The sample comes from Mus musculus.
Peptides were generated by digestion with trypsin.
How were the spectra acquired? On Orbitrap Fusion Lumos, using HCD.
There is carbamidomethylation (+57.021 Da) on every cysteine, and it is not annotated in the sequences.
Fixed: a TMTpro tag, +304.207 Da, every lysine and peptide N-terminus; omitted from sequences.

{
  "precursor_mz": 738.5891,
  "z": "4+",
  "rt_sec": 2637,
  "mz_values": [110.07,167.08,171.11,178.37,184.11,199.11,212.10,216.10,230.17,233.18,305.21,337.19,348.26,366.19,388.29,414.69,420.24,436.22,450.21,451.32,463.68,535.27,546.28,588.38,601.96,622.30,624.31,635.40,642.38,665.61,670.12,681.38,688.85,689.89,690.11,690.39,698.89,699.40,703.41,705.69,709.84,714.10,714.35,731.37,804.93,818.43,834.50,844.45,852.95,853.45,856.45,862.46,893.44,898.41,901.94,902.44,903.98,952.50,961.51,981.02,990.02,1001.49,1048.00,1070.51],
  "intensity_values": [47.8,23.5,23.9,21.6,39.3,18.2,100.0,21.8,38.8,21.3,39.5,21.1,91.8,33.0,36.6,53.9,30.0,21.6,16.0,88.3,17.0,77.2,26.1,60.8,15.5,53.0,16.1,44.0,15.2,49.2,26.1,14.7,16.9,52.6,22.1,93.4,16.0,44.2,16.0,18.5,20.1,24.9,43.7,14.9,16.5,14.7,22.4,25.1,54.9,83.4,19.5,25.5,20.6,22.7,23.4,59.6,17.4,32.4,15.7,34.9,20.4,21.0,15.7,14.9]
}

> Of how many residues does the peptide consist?
Peptide length = 17 residues.

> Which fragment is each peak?
y6^2 (690.39), y1 (451.32), b2 (535.27), y2 (588.38), b5-H3PO4^2 (414.69), b3 (622.30), H immonium (110.07), parent-H3PO4^4 13C (714.35), whole tag (305.21), b1 (420.24), parent-H3PO4^4 (714.10), b5^2 (463.68), b6-H3PO4^2 (450.21), y3 (703.41), y13-H3PO4^2 (1048.00), y4 (818.43), y6-H2O^2 (681.38)

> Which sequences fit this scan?
DDSHS(+79.97)AEDSEDEKDDHK (confident, 98%)